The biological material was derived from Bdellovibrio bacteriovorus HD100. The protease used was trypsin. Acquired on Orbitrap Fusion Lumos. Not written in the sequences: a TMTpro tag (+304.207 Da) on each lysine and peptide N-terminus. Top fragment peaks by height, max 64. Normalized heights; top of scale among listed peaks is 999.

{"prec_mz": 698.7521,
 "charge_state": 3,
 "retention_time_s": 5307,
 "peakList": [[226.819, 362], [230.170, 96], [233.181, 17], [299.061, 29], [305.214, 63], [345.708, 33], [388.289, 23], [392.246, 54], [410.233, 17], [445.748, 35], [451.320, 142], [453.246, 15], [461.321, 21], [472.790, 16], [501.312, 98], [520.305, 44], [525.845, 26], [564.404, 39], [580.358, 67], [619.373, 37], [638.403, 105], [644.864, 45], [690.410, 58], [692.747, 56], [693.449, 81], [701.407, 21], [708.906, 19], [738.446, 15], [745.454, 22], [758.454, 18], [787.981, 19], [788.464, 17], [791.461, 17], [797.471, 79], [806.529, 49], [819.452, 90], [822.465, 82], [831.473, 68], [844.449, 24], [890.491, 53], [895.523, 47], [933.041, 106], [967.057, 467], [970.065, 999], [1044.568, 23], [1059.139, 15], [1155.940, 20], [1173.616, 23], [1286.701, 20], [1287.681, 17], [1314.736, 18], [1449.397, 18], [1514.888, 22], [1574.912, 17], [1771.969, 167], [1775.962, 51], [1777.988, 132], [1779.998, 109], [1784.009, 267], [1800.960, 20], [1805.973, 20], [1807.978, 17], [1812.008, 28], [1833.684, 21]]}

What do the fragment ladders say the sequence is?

For the precursor at m/z 698.7521 in charge state 3+, the neutral mass is 2093.234 Da.

Stepping through the y ions from the C-terminus, beginning from water plus a proton (19.018):
y1 451.320: +432.302 = K(+304.21)
y2 580.358: +129.038 = E
y3 693.449: +113.091 = L/I
y4 806.529: +113.080 = L/I
The last y ion falls 1287.71 short of MH+, which corresponds to an open gap

b series (read from the N-terminus; start 1.007, a proton):
b1 392.246: +391.239 = S with the terminal +304.21
b2 520.305: +128.059 = Q
b3 619.373: +99.068 = V
b4 690.410: +71.037 = A
b5 819.452: +129.042 = E
b6 890.491: +71.039 = A
b(n) 1514.888: +624.397 = an open gap
Step from the last b ion to MH+ less water: 561.34 = a gap that fits E + K(+304.21) (order open)

Across the two ladders, b 890.491 to the complement of y 806.529: 398.23 = an open gap

Putting the steps together: SQVAEA[398.23 Da]LLEK. This is not a full sequence. L stands for leucine or isoleucine, which have the same mass.

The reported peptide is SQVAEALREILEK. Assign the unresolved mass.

LRE accounts for the 398.23 gap (calc. 398.228).
Total: 2093.234 Da calculated, 2093.234 Da from the precursor.

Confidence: almost certain, 99%
Identified fragments: [(305.21, "whole tag"), (392.25, "b1"), (451.32, "y1"), (520.31, "b2"), (580.36, "y2"), (619.37, "b3"), (638.40, "y8++"), (644.86, "b9++"), (690.41, "b4"), (692.75, "prec-H2O+++"), (693.45, "y3"), (701.41, "b10++"), (738.45, "y10++"), (787.98, "y11++"), (791.46, "a5"), (806.53, "y4"), (819.45, "b5"), (822.47, "b12++"), (890.49, "b6"), (1514.89, "b11")]